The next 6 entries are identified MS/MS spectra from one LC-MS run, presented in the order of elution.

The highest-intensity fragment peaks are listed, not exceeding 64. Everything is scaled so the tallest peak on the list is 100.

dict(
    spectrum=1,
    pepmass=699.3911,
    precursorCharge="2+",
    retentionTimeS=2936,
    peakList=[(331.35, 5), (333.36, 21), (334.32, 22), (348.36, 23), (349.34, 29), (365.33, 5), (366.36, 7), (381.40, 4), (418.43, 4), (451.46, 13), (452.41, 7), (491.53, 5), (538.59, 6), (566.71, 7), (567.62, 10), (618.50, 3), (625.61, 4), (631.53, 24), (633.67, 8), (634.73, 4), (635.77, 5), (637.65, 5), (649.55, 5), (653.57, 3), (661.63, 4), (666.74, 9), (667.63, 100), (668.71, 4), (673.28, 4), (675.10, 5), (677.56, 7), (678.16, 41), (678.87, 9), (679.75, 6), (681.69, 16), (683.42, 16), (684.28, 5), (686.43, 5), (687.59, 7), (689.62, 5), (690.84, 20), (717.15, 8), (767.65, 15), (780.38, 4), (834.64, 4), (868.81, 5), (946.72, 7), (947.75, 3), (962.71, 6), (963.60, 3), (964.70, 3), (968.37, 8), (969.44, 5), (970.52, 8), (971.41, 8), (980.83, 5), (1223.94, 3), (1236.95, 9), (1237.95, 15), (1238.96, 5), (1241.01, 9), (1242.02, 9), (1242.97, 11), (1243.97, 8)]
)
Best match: [TMTpro]-FLSDTQLNR (90%)
Mods: a TMTpro tag on the N-terminus
Cleavages seen: 1 of 8
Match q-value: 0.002
Peak assignments: 631.53 is y5; 767.65 is b4

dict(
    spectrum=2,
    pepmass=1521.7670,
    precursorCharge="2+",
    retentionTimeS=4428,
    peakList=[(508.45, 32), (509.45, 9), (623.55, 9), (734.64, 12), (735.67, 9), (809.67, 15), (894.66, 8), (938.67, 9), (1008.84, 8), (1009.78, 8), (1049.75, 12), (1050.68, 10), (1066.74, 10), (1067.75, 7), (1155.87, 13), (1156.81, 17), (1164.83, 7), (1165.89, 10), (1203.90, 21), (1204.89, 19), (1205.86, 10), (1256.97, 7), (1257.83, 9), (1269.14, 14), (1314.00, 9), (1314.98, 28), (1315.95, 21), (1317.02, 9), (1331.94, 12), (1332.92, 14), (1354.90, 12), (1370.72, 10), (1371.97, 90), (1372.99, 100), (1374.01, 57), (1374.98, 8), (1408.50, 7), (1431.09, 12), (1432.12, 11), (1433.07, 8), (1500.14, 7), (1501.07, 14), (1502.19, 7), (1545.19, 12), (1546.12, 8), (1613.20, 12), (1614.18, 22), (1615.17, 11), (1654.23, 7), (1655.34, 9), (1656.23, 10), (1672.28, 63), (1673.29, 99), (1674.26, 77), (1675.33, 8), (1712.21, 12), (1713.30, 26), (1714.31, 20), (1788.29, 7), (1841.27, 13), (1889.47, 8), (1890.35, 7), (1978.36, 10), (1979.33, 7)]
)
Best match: [TMTpro]-TQTVC[Carbamidomethyl]NFTDGALVQHQEWDGK[TMTpro] (99%)
Mods: a TMTpro tag on the N-terminus, carbamidomethylation on C5 and a TMTpro tag on K21
Cleavages seen: 15 of 20
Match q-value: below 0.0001
Peak assignments: 1371.97 is b9; 1672.28 is y12; 508.45 is y2; 1314.98 is y8-NH3; 1315.95 is y8-NH3 iso1; 1203.90 is y7; 1204.89 is y7 iso1; 809.67 is y4; 1155.87 is b7; 734.64 is b4; 1613.20 is b12; 1049.75 is y6-NH3; 1431.09 is y9; 1354.90 is b9-NH3; 1712.21 is b13; 1331.94 is y8; 1432.12 is y9 iso1; 1066.74 is y6; 1050.68 is y6-NH3 iso1; 1314.00 is y8-H2O; 509.45 is y2 iso1; 623.55 is y3; 938.67 is y5; 1008.84 is b6; 894.66 is b5; 1654.23 is y12-H2O; 1500.14 is b11; 1067.75 is y6 iso1; 1256.97 is b8

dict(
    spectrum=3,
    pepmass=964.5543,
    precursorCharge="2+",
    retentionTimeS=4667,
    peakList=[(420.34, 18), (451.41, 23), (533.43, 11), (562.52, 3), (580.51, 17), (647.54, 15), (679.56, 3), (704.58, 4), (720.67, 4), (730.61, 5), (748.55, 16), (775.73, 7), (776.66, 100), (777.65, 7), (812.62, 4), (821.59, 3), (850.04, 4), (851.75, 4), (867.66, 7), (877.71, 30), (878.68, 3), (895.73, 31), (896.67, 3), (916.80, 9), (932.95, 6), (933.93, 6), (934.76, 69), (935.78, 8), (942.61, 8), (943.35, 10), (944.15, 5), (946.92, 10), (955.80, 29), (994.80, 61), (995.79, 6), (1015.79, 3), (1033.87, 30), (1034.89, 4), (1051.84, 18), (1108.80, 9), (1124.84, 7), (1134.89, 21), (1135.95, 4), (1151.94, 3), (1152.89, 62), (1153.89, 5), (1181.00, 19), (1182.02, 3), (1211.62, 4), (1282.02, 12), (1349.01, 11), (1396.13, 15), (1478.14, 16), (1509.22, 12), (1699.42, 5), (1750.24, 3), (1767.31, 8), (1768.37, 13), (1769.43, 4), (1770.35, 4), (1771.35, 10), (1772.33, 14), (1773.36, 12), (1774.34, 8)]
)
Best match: [TMTpro]-DINTFVGTPVEK[TMTpro] (99%)
Mods: a TMTpro tag on the N-terminus and a TMTpro tag on K12
Cleavages seen: 11 of 11
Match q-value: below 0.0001
Peak assignments: 776.66 is y4; 934.76 is y6; 1152.89 is b8; 994.80 is b6; 895.73 is b5; 1033.87 is y7; 877.71 is y5 or b5-H2O; 955.80 is prec-H2O++; 451.41 is y1; 1134.89 is b8-H2O; 1181.00 is y8; 1051.84 is b7; 420.34 is b1; 580.51 is y2; 1478.14 is b11; 748.55 is b4; 1396.13 is y10; 647.54 is b3; 1509.22 is y11; 1282.02 is y9; 533.43 is b2; 1349.01 is b10; 916.80 is y6-H2O; 935.78 is y6 iso1; 867.66 is a5; 1124.84 is a8; 777.65 is y4 iso1; 995.79 is b6 iso1; 730.61 is b4-H2O; 1153.89 is b8 iso1; 720.67 is a4; 562.52 is y2-H2O; 1182.02 is y8 iso1; 679.56 is y3; 1015.79 is y7-H2O; 896.67 is b5 iso1

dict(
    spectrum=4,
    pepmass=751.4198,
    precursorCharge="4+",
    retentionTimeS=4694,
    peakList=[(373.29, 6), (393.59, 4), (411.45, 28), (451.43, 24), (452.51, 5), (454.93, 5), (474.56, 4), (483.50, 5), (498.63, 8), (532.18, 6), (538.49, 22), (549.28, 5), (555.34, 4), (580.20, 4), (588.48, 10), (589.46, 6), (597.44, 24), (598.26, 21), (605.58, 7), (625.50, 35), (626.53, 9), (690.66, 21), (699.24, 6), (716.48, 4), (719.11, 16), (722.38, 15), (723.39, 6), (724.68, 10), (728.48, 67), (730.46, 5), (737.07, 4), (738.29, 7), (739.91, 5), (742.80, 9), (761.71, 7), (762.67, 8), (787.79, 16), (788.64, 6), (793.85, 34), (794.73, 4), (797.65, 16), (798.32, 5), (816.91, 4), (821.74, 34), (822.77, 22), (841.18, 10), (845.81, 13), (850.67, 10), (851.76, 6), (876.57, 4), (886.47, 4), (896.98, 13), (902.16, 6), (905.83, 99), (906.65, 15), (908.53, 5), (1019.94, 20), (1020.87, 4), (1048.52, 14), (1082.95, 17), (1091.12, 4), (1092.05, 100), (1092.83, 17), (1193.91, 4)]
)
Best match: [TMTpro]-EK[TMTpro]EVDGLLTSEPMGSPVSSK[TMTpro] (99%)
Mods: a TMTpro tag on the N-terminus, a TMTpro tag on K2 and a TMTpro tag on K20
Cleavages seen: 12 of 19
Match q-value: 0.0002
Peak assignments: 1092.05 is b15++; 905.83 is b11++; 625.50 is y3; 821.74 is y5; 411.45 is y5++; 451.43 is y1; 597.44 is y9++; 822.77 is y5 iso1; 538.49 is y2; 690.66 is b7++; 1019.94 is b13++; 797.65 is b9++; 1048.52 is b14++; 724.68 is y4; 841.18 is b10++; 626.53 is y3 iso1; 605.58 is b5++; 452.51 is y1 iso1; 454.93 is y6++; 483.50 is y7++; 1193.91 is y9

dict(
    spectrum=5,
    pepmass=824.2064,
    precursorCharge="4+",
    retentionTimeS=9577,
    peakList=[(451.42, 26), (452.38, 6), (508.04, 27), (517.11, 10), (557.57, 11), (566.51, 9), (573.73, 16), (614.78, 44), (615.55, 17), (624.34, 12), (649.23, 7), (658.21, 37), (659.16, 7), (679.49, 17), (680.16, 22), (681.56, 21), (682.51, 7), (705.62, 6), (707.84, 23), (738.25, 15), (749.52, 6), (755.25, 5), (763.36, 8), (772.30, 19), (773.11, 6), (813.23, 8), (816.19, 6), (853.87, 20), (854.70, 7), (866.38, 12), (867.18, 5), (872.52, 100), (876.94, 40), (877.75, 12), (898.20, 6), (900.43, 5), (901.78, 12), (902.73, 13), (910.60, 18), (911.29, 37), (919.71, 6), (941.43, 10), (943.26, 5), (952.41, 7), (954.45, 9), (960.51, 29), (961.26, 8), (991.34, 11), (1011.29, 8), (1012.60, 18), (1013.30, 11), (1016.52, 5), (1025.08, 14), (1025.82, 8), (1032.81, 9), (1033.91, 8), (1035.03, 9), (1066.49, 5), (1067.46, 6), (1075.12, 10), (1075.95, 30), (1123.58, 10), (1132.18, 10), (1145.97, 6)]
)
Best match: [TMTpro]-GDDILTILTEVNYEVSNK[TMTpro]DDK[TMTpro] (99%)
Mods: a TMTpro tag on the N-terminus, a TMTpro tag on K18 and a TMTpro tag on K21
Cleavages seen: 9 of 20
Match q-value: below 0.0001
Peak assignments: 876.94 is b13++; 658.21 is y6++; 960.51 is y11++; 451.42 is y1; 681.56 is y3; 910.60 is y10++; 679.49 is b10-H2O++; 738.25 is b11++; 557.57 is y4++; 1075.12 is y13++; 566.51 is y2; 682.51 is y3 iso1; 452.38 is y1 iso1

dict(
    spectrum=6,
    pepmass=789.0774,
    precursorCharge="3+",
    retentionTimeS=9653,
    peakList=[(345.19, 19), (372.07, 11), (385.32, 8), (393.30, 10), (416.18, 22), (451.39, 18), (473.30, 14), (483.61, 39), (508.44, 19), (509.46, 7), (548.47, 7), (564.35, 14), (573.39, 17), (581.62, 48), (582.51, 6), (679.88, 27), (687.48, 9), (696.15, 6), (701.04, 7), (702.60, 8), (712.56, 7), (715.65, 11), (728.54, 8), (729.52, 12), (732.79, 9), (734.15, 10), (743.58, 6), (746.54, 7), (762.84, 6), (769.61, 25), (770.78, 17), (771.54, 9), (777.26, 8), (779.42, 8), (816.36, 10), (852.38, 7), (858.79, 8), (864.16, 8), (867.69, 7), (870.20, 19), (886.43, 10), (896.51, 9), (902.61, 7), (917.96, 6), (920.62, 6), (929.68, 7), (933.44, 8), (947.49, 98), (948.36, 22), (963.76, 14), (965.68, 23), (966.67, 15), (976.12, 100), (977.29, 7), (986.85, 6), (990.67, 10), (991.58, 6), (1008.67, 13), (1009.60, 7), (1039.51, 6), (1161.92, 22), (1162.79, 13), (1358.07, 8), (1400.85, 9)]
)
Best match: [Acetyl]-MNGAGPGPAAAAPVPVPVPVPDWR (90%)
Mods: acetylation on the N-terminus
Cleavages seen: 9 of 23
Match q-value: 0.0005
Peak assignments: 947.49 is y19++; 581.62 is y10++; 483.61 is y8++; 679.88 is y12++; 769.61 is y6; 965.68 is y8; 416.18 is b4; 1161.92 is y10; 870.20 is y17++; 345.19 is b3; 573.39 is y4; 966.67 is y8 iso1; 473.30 is b5; 1008.67 is b12; 1162.79 is y10 iso1; 990.67 is b12-H2O; 1400.85 is b16; 385.32 is y6++; 1358.07 is y12; 701.04 is b16++; 1009.60 is b12 iso1; 920.62 is b11-NH3

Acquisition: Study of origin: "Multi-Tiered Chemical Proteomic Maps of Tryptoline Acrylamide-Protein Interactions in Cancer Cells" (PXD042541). In terms of species, the sample is from Homo sapiens. Experimental condition: strain: Ramos; material: cells. Cleaved with trypsin. Frag. method: CID. Fragments were measured at unit resolution, so match them within 0.5 m/z.